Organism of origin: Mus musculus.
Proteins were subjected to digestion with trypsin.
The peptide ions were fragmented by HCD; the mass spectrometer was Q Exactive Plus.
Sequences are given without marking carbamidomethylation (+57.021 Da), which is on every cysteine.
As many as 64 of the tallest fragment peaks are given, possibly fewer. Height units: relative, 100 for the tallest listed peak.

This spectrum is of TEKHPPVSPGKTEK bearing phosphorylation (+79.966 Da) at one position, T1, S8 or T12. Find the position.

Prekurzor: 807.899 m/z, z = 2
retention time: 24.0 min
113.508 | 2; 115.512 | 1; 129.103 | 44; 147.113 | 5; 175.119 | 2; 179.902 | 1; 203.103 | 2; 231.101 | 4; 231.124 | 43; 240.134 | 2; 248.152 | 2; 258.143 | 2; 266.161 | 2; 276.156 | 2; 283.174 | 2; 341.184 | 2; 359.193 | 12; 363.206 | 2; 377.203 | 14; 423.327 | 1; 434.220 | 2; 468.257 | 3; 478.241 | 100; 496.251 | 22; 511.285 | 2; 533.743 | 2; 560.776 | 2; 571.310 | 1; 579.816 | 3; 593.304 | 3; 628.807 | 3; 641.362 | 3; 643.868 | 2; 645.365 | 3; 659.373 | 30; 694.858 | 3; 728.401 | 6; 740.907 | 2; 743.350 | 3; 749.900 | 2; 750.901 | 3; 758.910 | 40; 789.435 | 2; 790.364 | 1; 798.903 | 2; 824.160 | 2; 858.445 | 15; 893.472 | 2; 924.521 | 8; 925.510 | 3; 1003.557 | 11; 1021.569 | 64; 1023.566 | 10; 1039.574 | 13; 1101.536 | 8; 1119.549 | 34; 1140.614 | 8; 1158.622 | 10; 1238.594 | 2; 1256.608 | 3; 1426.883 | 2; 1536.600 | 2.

With the modification on S8 there is a fit to y3 at 377.203 and y6 at 659.373; with it on T12 there is not. With the modification on S8 there is a fit to b2 at 231.101, b4 at 496.251 and y10 at 1119.549; with it on T1 there is not. S8 carries the modification: TEKHPPVS(ph)PGKTEK.

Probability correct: 0.99
Assigned peaks: 129.103 -> y1-H2O; 147.113 -> y1; 203.103 -> a2; 231.101 -> b2; 258.143 -> y2-H2O; 266.161 -> internal-KH; 276.156 -> y2; 341.184 -> b3-H2O; 359.193 -> b3; 377.203 -> y3; 468.257 -> a4; 478.241 -> b4-H2O; 496.251 -> b4; 511.285 -> y10-H3PO4 2+; 579.816 -> y11-H3PO4 2+; 593.304 -> b5; 628.807 -> y11 2+; 641.362 -> y6-H2O; 643.868 -> y12-H3PO4 2+; 659.373 -> y6; 728.401 -> y7-H3PO4; 758.910 -> prec-H3PO4 2+; 789.435 -> b7; 798.903 -> prec-H2O 2+; 858.445 -> b8-H3PO4; 924.521 -> y9-H3PO4; 1021.569 -> y10-H3PO4; 1101.536 -> y10-H2O; 1119.549 -> y10; 1140.614 -> b11-H3PO4; 1158.622 -> y11-H3PO4; 1238.594 -> b11; 1256.608 -> y11